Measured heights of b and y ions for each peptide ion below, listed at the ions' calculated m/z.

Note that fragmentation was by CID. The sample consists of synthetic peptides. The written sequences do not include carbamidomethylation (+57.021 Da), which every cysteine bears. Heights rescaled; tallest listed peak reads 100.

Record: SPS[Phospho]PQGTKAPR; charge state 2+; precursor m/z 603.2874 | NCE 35
add_peak(185.092, 2) "b2"
add_peak(272.172, 5) "y2"
add_peak(343.209, 4) "y3"
add_peak(352.090, 3) "b3"
add_peak(379.219, 6) "y7++"
add_peak(427.746, 77) "y8++"
add_peak(467.705, 2) "b9++"
add_peak(471.304, 6) "y4"
add_peak(511.245, 100) "y9++"
add_peak(559.771, 4) "y10++"
add_peak(572.352, 2) "y5"
add_peak(577.202, 5) "b5"
add_peak(629.373, 8) "y6"
add_peak(634.223, 1) "b6"
add_peak(854.484, 21) "y8"
add_peak(863.366, 1) "b8"
add_peak(934.403, 2) "b9"

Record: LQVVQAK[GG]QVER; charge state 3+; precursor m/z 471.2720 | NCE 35
add_peak(175.119, 3) "y1"
add_peak(242.150, 30) "b2"
add_peak(304.162, 7) "y2"
add_peak(341.218, 9) "b3"
add_peak(387.217, 7) "y5++"
add_peak(403.230, 7) "y3"
add_peak(422.735, 12) "y6++"
add_peak(440.287, 3) "b4"
add_peak(441.264, 4) "b7++"
add_peak(486.765, 6) "y7++"
add_peak(505.293, 1) "b8++"
add_peak(531.289, 14) "y4"
add_peak(536.299, 38) "y8++"
add_peak(568.345, 3) "b5"
add_peak(585.833, 100) "y9++"
add_peak(619.349, 1) "b10++"
add_peak(639.382, 3) "b6"
add_peak(649.862, 11) "y10++"
add_peak(773.426, 3) "y5"
add_peak(844.464, 4) "y6"
add_peak(972.522, 1) "y7"

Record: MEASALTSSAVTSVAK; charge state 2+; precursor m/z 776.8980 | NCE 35
add_peak(261.090, 5) "b2"
add_peak(317.218, 4) "y3"
add_peak(332.127, 12) "b3"
add_peak(404.250, 15) "y4"
add_peak(419.159, 4) "b4"
add_peak(490.197, 11) "b5"
add_peak(505.298, 23) "y5"
add_peak(532.303, 2) "y11++"
add_peak(567.822, 2) "y12++"
add_peak(603.281, 24) "b6"
add_peak(604.366, 22) "y6"
add_peak(646.856, 8) "y14++"
add_peak(675.404, 24) "y7"
add_peak(704.328, 17) "b7"
add_peak(711.378, 2) "y15++"
add_peak(762.436, 34) "y8"
add_peak(791.360, 4) "b8"
add_peak(849.468, 63) "y9"
add_peak(878.392, 5) "b9"
add_peak(949.430, 5) "b10"
add_peak(950.515, 100) "y10"
add_peak(1048.498, 11) "b11"
add_peak(1063.599, 58) "y11"
add_peak(1134.636, 17) "y12"
add_peak(1149.546, 9) "b12"
add_peak(1221.668, 13) "y13"
add_peak(1236.578, 2) "b13"
add_peak(1292.706, 15) "y14"
add_peak(1335.646, 2) "b14"
add_peak(1406.683, 3) "b15"

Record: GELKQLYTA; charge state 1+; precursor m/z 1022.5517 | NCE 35
add_peak(428.250, 7) "b4"
add_peak(556.309, 19) "b5"
add_peak(595.309, 5) "y5"
add_peak(669.393, 44) "b6"
add_peak(723.404, 14) "y6"
add_peak(832.456, 100) "b7"
add_peak(836.488, 22) "y7"
add_peak(933.504, 64) "b8"

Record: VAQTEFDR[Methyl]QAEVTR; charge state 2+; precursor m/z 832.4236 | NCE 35
add_peak(276.167, 2) "y2"
add_peak(299.171, 2) "b3"
add_peak(375.235, 25) "y3"
add_peak(400.219, 3) "b4"
add_peak(437.249, 100) "y7++"
add_peak(494.762, 2) "y8++"
add_peak(504.278, 10) "y4"
add_peak(529.262, 7) "b5"
add_peak(545.270, 1) "b9++"
add_peak(568.296, 44) "y9++"
add_peak(575.315, 25) "y5"
add_peak(580.788, 5) "b10++"
add_peak(632.818, 5) "y10++"
add_peak(645.310, 7) "b11++"
add_peak(676.330, 2) "b6"
add_peak(683.341, 7) "y11++"
add_peak(703.373, 30) "y6"
add_peak(745.368, 4) "b13++"
add_peak(747.371, 9) "y12++"
add_peak(782.889, 11) "y13++"
add_peak(791.357, 17) "b7"
add_peak(873.490, 32) "y7"
add_peak(961.474, 19) "b8"
add_peak(1089.532, 7) "b9"
add_peak(1160.569, 13) "b10"
add_peak(1289.612, 65) "b11"
add_peak(1388.680, 13) "b12"
add_peak(1489.728, 19) "b13"